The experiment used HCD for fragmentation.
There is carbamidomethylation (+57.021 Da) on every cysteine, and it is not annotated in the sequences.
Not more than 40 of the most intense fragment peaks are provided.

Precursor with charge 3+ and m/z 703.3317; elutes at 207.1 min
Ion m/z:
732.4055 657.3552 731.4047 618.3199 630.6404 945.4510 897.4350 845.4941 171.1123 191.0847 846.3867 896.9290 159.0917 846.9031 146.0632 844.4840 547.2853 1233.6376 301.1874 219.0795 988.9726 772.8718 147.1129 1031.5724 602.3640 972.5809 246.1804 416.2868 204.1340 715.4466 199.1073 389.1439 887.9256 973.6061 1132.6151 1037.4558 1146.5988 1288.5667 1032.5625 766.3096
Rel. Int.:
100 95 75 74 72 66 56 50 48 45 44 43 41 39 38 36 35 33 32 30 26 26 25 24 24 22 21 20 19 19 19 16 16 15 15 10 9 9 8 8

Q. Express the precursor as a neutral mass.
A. 2106.973 Da, obtained as 3 × (m/z − 1.00728).

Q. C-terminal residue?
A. K = lysine.

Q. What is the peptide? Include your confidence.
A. MSPTFCDHCGSLLWGLVK (0.99)

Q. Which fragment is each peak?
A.
- 147.1129: y1
- 246.1804: y2
- 416.2868: y4
- 602.3640: y5
- 715.4466: y6
- 972.5809: y9
- 1132.6151: y10
- 772.8718: y13^2
- 896.9290: y15^2
- 945.4510: y16^2
- 630.6404: y16^3
- 988.9726: y17^2
- 219.0795: b2
- 887.9256: y15-18^2
- 191.0847: a2
- 159.0917: Imm-W
- 897.4350: y15^2 iso1